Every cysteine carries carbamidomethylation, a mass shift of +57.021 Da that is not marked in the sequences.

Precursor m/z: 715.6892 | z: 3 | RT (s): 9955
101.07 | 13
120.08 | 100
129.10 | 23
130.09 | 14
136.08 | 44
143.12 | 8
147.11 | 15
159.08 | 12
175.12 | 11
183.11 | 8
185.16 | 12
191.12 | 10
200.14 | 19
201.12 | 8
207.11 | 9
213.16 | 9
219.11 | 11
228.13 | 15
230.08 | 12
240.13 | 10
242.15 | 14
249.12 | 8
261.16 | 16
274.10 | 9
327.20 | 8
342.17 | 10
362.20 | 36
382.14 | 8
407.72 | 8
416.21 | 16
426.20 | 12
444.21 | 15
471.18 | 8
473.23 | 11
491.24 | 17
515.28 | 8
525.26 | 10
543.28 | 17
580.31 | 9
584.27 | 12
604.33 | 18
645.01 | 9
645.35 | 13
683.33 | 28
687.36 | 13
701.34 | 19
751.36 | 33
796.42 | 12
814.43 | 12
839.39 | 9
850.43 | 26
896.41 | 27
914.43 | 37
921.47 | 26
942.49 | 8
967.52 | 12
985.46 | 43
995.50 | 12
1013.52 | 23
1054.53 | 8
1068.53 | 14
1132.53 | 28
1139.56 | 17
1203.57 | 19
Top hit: no peptide assigned

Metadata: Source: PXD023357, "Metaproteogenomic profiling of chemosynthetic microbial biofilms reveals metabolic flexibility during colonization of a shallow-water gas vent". Proteins were cut into peptides with trypsin.